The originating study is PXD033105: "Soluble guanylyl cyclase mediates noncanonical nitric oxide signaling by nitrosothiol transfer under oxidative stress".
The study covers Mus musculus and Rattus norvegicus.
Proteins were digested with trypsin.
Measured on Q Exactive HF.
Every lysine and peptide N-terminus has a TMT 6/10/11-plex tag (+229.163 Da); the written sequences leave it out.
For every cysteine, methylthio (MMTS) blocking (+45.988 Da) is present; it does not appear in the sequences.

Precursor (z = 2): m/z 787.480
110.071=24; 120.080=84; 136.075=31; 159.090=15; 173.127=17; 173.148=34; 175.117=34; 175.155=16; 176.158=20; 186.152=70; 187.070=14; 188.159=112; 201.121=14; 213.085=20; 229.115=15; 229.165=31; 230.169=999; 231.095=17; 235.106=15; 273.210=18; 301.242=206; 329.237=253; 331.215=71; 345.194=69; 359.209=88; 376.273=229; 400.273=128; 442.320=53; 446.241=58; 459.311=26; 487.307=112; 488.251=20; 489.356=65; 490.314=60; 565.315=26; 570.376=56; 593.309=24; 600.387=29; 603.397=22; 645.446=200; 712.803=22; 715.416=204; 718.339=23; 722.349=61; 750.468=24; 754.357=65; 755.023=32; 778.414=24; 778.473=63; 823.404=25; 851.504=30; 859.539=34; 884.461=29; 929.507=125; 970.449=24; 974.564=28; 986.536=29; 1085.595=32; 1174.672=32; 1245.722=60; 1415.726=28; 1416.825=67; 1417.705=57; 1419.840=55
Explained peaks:
  173.127 internal SL-CO
  201.121 internal SL
  229.115 internal LD
  230.169 cleaved tag
  301.242 a1
  329.237 b1
  376.273 y1
  400.273 b2
  459.311 a3
  487.307 b3
  489.356 y2
  600.387 b4
  645.446 y4
  715.416 b5
  778.473 p-H2O 2+
  859.539 y6
  929.507 b7
  974.564 y7
  986.536 b8
  1085.595 b9
  1174.672 y9
  1245.722 y10
Top candidate: VASLDVDGVIK - 99%
Modified residues: only the fixed ones
Elemental formula: C65[13C]8H126N14[15N]2O21
Order not shown by the fragments: V6-D7